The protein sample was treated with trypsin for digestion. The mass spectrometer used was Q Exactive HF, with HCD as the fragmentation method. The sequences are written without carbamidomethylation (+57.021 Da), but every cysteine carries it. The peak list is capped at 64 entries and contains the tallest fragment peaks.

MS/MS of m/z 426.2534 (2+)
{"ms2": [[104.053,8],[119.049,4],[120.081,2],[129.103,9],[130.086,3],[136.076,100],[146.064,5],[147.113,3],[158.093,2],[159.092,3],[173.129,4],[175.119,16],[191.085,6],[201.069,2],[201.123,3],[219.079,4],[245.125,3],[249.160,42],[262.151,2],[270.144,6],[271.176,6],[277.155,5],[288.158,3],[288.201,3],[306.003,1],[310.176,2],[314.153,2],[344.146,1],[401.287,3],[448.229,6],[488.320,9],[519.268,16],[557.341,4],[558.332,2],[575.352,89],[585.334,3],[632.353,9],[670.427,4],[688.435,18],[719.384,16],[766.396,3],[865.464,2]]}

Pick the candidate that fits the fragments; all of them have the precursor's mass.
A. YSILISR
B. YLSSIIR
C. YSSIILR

Pick B, YLSSIIR. In terms of matched b and y ions, the counts are 4 for A, 7 for B and 4 for C.

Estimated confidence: 99%
Fragment ions: 136.076: imm. Y | 158.093: y1-17 | 173.129: internal LS-28 | 175.119: y1 | 201.123: internal LS | 249.160: a2 | 270.144: internal LSS-18 | 271.176: y2-17 | 277.155: b2 | 288.158: internal LSS | 288.201: y2 | 401.287: y3 | 488.320: y4 | 557.341: y5-18 | 575.352: y5 | 670.427: y6-18 | 688.435: y6
Probably co-isolated: MSIAWSR, 2+, precursor 425.71. Ions: 219.079: b2 | 262.151: y2 | 448.229: y3 | 519.268: y4 | 632.353: y5 | 719.384: y6